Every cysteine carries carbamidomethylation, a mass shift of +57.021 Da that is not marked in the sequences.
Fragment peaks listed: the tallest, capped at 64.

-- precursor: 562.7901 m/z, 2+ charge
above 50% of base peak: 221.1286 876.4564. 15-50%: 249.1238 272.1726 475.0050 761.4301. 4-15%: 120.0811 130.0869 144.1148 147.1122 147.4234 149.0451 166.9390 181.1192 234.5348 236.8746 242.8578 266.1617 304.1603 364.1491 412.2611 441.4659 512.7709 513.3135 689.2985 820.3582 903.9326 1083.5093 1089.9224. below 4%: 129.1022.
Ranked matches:
1) TFDTFTHKK | secure
Modifications: none; Elemental formula: C52H77N13O15; Precursor mass error: -0.5 ppm; Matched intensity: 66%; Bonds covered: 5 of 8; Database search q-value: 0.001; Protein: Aldehyde dehydrogenase, dimeric NADP-preferring isoform X1 (LOC113503383, A0A7E5WL91); Order not fixed by the main ion series: T1-F2, T4-F5, H7-K8
Fragment assignments:
  147.1122 y1 +K
  412.2611 y3 +HK
  513.3135 y4 +T
  761.4301 y6 +TF
  876.4564 y7 +D
  249.1238 b2 +TF
  364.1491 b3 +D
  129.1022 y1-H2O
  130.0869 y1-NH3
  221.1286 a2
  266.1617 internal-HK
  120.0811 imm(F)

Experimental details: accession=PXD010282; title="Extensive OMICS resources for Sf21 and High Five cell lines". The study's record names Spodoptera frugiperda and Trichoplusia ni. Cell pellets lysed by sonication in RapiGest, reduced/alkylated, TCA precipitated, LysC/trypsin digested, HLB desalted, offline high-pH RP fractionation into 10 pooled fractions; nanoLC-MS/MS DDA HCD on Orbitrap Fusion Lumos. Enzyme: trypsin. These are deconvoluted peaks, so an ion of higher charge, the precursor included, can appear at its 1+ m/z.